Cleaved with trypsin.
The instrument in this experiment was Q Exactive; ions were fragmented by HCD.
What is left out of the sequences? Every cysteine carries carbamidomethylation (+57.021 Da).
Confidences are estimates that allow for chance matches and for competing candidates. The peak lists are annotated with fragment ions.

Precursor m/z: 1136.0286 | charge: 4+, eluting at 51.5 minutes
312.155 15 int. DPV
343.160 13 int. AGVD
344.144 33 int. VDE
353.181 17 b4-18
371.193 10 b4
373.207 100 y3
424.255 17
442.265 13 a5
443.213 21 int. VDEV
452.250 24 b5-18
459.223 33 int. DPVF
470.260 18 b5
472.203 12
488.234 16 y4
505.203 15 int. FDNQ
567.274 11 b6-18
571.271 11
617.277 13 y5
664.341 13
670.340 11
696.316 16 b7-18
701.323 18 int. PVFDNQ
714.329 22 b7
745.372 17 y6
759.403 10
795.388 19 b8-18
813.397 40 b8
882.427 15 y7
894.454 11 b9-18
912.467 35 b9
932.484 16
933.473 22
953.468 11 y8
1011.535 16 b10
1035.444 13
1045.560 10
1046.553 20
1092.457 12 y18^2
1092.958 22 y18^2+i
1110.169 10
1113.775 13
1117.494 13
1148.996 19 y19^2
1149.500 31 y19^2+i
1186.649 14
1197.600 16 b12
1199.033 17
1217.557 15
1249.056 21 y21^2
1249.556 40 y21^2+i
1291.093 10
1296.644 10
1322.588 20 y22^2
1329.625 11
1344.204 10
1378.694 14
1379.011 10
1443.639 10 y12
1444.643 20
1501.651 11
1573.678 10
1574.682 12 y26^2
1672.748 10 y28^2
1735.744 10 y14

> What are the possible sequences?
ELAGVDEVVVADPVFDNQFTVIDDFAYEDVM[Oxidation]EAHKEDPEK
Confidence: 0.99